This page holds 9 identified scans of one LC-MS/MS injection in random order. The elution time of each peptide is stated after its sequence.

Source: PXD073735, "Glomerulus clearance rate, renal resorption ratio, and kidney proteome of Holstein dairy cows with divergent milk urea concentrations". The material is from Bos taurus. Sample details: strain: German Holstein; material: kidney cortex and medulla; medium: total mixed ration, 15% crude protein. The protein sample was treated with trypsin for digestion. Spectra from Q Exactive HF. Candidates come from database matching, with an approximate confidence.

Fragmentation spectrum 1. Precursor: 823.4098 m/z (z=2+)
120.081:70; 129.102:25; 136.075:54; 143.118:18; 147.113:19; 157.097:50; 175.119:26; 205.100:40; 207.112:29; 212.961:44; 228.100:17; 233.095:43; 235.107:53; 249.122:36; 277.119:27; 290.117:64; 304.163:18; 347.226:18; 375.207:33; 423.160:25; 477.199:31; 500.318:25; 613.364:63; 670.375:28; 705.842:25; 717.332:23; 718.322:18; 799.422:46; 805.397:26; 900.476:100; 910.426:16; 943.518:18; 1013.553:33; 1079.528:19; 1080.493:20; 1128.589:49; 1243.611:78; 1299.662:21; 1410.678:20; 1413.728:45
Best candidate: TMGIDDLTGEPLVQ[+0.9840]R
Reliability: 0.98
Marked peaks: 900.476 [y8] | 1243.611 [b12] | 290.117 [b3] | 613.364 [y5] | 1128.589 [y10] | 799.422 [y7] | 1413.728 [y13] | 233.095 [b2] | 205.100 [a2] | 1013.553 [y9] | 175.119 [y1] | 304.163 [y2]
tR = 68.0 min

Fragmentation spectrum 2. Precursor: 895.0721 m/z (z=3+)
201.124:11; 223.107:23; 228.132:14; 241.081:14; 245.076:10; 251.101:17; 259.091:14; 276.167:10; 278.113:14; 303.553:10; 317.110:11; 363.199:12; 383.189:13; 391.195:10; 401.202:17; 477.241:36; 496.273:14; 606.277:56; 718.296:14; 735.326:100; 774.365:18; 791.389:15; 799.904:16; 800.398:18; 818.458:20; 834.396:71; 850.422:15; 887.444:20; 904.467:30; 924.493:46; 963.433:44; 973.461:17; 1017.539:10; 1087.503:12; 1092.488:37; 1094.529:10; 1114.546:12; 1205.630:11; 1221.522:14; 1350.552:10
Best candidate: ALDTLYNIISNDEEEEVEENSTR
Reliability: 0.90
Marked peaks: 735.326 [y6] | 834.396 [y7] | 606.277 [y5] | 963.433 [y8] | 1092.488 [y9] | 477.241 [y4] | 904.467 [b8] | 887.444 [b8-NH3] | 774.365 [b7-NH3] | 401.202 [b4] | 791.389 [b7] | 228.132 [internal-NI] | 1221.522 [y10] | 718.296 [y6-NH3] | 259.091 [internal-EE] | 278.113 [internal-YN] | 241.081 [internal-EE-H2O] | 496.273 [b5-H2O] | 383.189 [b4-H2O] | 363.199 [y3] | 201.124 [internal-IS] | 317.110 [internal-SND] | 391.195 [internal-LYN] | 1350.552 [y11] | 276.167 [y2] | 245.076 [internal-DE]
tR = 80.1 min

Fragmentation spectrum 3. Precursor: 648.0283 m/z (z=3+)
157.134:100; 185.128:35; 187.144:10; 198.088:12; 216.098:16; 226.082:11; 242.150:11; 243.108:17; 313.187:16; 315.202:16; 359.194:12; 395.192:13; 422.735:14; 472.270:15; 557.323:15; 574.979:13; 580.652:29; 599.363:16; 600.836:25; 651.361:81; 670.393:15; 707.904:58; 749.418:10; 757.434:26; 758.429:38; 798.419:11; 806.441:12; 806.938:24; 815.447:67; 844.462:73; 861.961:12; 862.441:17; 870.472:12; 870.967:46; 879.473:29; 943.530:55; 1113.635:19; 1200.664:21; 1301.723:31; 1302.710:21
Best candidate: ALQNTITSGIVSSAQRPAK
Reliability: 0.99
Marked peaks: 157.134 [a2] | 651.361 [y13(2+)] | 844.462 [y8] | 815.447 [y16(2+)] | 707.904 [y14(2+)] | 943.530 [y9] | 870.967 [y17-NH3(2+)] | 758.429 [y15(2+)] | 185.128 [b2] | 1301.723 [y13] | 879.473 [y17(2+)] | 757.434 [y7] | 600.836 [y12(2+)] | 806.938 [y16-NH3(2+)] | 1200.664 [y12] | 1113.635 [y11] | 243.108 [internal-QN] | 315.202 [y3] | 599.363 [y5] | 313.187 [b3] | 216.098 [internal-NT] | 472.270 [y9(2+)] | 670.393 [y6] | 557.323 [y11(2+)] | 422.735 [y8(2+)] | 359.194 [internal-ITSG] | 198.088 [internal-NT-H2O] | 870.472 [y17-H2O(2+)] | 806.441 [y16-H2O(2+)] | 242.150 [internal-LQ] | 749.418 [y15-H2O(2+)]
tR = 42.7 min

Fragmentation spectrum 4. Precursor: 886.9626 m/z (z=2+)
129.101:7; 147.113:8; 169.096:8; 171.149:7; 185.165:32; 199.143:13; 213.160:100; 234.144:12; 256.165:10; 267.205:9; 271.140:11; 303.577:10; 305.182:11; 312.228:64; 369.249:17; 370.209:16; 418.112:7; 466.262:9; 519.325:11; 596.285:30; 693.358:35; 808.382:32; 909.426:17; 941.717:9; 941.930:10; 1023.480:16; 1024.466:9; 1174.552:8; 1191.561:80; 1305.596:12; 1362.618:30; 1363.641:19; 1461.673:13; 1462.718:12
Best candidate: VIVVGNPANTN[+0.9840]C[+71.0371]LTASK
Reliability: 0.99
Marked peaks: 213.160 [b2] | 1191.561 [y11] | 312.228 [b3] | 693.358 [y6] | 185.165 [a2] | 808.382 [y7] | 596.285 [y11(2+)] | 1362.618 [y13] | 369.249 [internal-IVVG] | 909.426 [y8] | 1023.480 [y9] | 370.209 [internal-VVGN] | 1461.673 [y14] | 199.143 [internal-VV] | 234.144 [y2] | 1305.596 [y12] | 305.182 [y3] | 271.140 [internal-VGN] | 256.165 [internal-VVG] | 1174.552 [y11-NH3] | 169.096 [internal-PA] | 147.113 [y1] | 171.149 [internal-VV-CO] | 129.101 [y1-H2O]
tR = 47.9 min

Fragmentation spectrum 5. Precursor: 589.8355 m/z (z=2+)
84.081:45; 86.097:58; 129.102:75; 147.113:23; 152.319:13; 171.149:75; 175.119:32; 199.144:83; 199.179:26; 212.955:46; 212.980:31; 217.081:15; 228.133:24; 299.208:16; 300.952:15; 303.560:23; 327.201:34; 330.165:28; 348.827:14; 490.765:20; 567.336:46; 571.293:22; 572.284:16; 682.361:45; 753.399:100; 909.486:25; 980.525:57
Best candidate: VVAGVAN[+0.9840]ALAHR
Reliability: 0.99
Marked peaks: 753.399 [y7] | 199.144 [b2] | 171.149 [a2] | 86.097 [imm L/I] | 980.525 [y10] | 567.336 [y5] | 682.361 [y6] | 327.201 [b4] | 175.119 [y1] | 909.486 [y9] | 228.133 [internal-VAG] | 490.765 [y10(2+)] | 299.208 [a4]
tR = 29.6 min

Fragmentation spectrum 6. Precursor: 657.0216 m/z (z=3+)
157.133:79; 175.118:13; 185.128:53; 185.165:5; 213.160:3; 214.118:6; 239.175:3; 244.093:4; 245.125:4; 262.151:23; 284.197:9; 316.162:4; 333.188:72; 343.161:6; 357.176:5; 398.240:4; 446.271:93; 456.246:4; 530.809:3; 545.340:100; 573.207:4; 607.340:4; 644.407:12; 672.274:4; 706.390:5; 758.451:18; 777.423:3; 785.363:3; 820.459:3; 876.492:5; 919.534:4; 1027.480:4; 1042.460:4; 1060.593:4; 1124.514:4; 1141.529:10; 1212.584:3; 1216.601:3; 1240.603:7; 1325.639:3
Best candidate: AIVNELLHLGC[+47.9847]NVVIASR
Reliability: 0.90
Marked peaks: 545.340 [y5] | 446.271 [y4] | 157.133 [a2] | 333.188 [y3] | 185.128 [b2] | 262.151 [y2] | 758.451 [y7] | 175.118 [y1] | 644.407 [y6] | 284.197 [b3] | 214.118 [internal-VN] | 343.161 [internal-VNE] | 185.165 [internal-IV-CO] | 357.176 [internal-NEL] | 316.162 [y3-NH3] | 244.093 [internal-NE] | 456.246 [internal-IVNE] | 245.125 [y2-NH3] | 398.240 [b4] | 1216.601 [y11] | 1325.639 [b12] | 213.160 [internal-IV] | 530.809 [b10(2+)]
tR = 80.3 min

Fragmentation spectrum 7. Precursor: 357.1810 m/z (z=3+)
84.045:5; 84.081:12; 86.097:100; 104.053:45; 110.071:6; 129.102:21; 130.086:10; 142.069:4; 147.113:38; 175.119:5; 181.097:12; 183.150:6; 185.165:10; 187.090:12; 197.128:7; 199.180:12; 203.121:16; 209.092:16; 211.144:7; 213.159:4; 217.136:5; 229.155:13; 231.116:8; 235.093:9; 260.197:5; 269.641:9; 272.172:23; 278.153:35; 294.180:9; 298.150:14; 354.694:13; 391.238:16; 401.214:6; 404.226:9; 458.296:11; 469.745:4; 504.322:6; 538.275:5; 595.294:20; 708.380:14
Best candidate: MMVLGHEPR
Reliability: 0.99
Marked peaks: 86.097 [imm L/I] | 104.053 [imm M] | 272.172 [y2] | 595.294 [y5] | 203.121 [internal-MV-CO] | 708.380 [y6] | 298.150 [y5(2+)] | 354.694 [y6(2+)] | 185.165 [internal-VL-CO] | 269.641 [y4(2+)] | 404.226 [y7(2+)] | 235.093 [a2] | 231.116 [internal-MV] | 110.071 [imm H] | 401.214 [y3] | 84.045 [imm E-H2O] | 538.275 [y4] | 175.119 [y1] | 213.159 [internal-VL] | 469.745 [y8(2+)]
tR = 28.9 min

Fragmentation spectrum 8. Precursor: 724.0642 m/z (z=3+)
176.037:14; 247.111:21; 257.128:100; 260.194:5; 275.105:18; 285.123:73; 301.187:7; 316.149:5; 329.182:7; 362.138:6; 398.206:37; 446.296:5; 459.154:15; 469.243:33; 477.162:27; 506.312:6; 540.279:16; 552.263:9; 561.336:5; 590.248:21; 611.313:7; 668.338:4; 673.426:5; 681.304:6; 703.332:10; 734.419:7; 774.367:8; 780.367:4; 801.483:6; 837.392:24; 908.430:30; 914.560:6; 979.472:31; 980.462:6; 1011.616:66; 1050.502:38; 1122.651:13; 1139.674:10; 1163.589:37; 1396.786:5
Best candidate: [+27.9949]-M[+15.9949]VSDLIASGIQPLQNLSVLK
Reliability: 0.90
Marked peaks: 1011.616 [y9] | 477.162 [b4] | 247.111 [a2] | 590.248 [b5] | 275.105 [b2] | 459.154 [b4-H2O] | 176.037 [b1] | 1122.651 [y10-NH3] | 703.332 [b6] | 1139.674 [y10] | 774.367 [b7] | 734.419 [y14(2+)] | 329.182 [internal-IASG] | 362.138 [b3] | 506.312 [y9(2+)] | 801.483 [y7] | 914.560 [y8] | 673.426 [y6] | 561.336 [y10-H2O(2+)] | 260.194 [y2] | 446.296 [y4] | 316.149 [internal-SDL]
tR = 84.6 min

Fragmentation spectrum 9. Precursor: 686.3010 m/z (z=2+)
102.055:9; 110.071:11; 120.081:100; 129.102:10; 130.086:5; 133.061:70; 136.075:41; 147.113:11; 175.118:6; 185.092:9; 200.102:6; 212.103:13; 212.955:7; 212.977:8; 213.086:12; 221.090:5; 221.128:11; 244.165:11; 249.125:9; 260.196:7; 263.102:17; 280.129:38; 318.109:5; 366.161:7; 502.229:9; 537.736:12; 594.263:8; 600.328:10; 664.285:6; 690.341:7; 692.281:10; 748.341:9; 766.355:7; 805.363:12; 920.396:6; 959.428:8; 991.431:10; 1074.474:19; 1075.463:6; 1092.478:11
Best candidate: DPNPMHIDATFN
Reliability: 0.99
Marked peaks: 120.081 [imm F] | 133.061 [y1] | 280.129 [y2] | 1074.474 [b10-H2O] | 263.102 [y2-NH3] | 212.103 [internal-PN] | 805.363 [b7] | 213.086 [b2] | 537.736 [b10-H2O(2+)] | 221.128 [internal-TF-CO] | 110.071 [imm H] | 1092.478 [b10] | 692.281 [b6] | 991.431 [b9] | 249.125 [internal-TF] | 185.092 [a2] | 366.161 [internal-PMH] | 690.341 [internal-PNPMHI] | 920.396 [b8] | 664.285 [a6]
tR = 60.0 min